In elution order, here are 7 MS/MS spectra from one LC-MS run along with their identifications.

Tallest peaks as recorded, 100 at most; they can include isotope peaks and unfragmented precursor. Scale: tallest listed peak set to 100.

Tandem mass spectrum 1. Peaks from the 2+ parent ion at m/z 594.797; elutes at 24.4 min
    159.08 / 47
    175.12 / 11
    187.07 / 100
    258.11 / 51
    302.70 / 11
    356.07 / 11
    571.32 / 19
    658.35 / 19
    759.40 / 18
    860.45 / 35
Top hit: DAAATTSPEVAR
Reliability: 0.99
PTMs: none | Formula: C48H81N15O20 | Cleavages seen: 7 of 11 | Observed mass: 1187.579 Da
Annotated peaks:
187.07 b2
258.11 b3
159.08 a2
860.45 y8
571.32 y5
658.35 y6
759.40 y7
175.12 y1

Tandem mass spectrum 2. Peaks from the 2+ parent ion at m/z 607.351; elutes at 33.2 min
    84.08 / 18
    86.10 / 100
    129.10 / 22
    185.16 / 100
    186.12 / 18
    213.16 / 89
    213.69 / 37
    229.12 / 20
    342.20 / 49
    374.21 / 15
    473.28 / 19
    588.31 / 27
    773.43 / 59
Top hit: LVEVGKDVAAGR
Reliability: 0.99
PTMs: none | Formula: C52H92N16O17 | Cleavages seen: 6 of 11 | Observed mass: 1212.687 Da
Annotated peaks:
185.16 a2
86.10 Imm-L/I
213.16 b2
773.43 y8
342.20 b3
588.31 y6
229.12 internal-VE
473.28 y5
84.08 Imm-K-NH3
186.12 internal-GK
374.21 y4

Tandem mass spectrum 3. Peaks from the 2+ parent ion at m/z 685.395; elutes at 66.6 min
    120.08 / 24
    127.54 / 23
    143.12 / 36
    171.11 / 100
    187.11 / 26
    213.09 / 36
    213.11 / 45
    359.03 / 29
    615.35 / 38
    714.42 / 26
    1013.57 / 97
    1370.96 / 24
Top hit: GIVSPTTVGIAAAGR
Reliability: 0.90
PTMs: none | Formula: C59H104N18O19 | Cleavages seen: 4 of 14 | Observed mass: 1368.775 Da
Annotated peaks:
171.11 b2
1013.57 y11
615.35 y7
143.12 a2
714.42 y8
187.11 internal-VS

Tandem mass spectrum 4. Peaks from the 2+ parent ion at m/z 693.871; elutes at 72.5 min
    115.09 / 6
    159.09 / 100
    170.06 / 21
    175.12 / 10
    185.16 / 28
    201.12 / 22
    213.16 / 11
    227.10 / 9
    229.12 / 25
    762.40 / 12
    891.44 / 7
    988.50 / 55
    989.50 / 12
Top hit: IVWPEAAGSSTLR
Reliability: 0.90
PTMs: none | Formula: C62H99N17O19 | Cleavages seen: 5 of 12 | Observed mass: 1385.727 Da
Annotated peaks:
159.09 Imm-W
988.50 y10
185.16 a2
989.50 y10 isotope
762.40 y8
213.16 b2
175.12 y1
227.10 internal-PE
891.44 y9

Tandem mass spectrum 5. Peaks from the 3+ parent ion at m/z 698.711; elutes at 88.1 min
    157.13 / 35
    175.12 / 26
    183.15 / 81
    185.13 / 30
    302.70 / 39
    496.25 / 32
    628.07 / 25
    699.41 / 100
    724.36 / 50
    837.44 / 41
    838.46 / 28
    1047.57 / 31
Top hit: LAIYERETAPILEVYSAR
Reliability: 0.90
PTMs: none | Formula: C95H152N24O29 | Cleavages seen: 6 of 17 | Observed mass: 2093.111 Da
Annotated peaks:
724.36 y6
837.44 y7
157.13 a2
496.25 y4
1047.57 y9
185.13 b2
175.12 y1

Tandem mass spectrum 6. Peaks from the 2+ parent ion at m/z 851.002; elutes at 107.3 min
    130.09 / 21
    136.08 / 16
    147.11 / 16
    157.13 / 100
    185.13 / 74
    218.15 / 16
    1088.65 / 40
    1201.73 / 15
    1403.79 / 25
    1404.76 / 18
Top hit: AIIDSLDLLRPIYAK
Reliability: 0.90
PTMs: none | Formula: C79H133N19O22 | Cleavages seen: 6 of 14 | Observed mass: 1699.989 Da
Annotated peaks:
157.13 a2
185.13 b2
1088.65 y9
1403.79 y12
130.09 y1-NH3
218.15 y2
136.08 Imm-Y
147.11 y1
1201.73 y10

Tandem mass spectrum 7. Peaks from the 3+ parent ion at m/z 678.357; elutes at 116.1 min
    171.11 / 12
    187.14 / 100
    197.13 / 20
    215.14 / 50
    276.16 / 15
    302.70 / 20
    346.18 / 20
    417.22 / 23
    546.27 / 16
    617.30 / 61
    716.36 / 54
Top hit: TLYPVSVTIDEVVAEAGNR
Reliability: 0.90
PTMs: none | Formula: C89H145N23O31 | Cleavages seen: 6 of 18 | Observed mass: 2032.049 Da
Annotated peaks:
187.14 a2
617.30 y6
716.36 y7
215.14 b2
417.22 y4
197.13 b2-H2O
346.18 y3
546.27 y5
171.11 internal-VA

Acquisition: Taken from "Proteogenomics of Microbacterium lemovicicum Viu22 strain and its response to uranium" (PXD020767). The origin of the sample is Microbacterium sp. LEw-1055. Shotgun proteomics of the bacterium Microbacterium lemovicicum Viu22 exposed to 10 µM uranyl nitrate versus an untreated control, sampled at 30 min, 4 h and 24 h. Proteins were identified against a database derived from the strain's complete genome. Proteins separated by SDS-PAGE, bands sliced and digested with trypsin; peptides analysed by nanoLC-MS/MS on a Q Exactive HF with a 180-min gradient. Sample conditions: strain: Viu22. Protease used: trypsin. Source instrument: Q Exactive HF.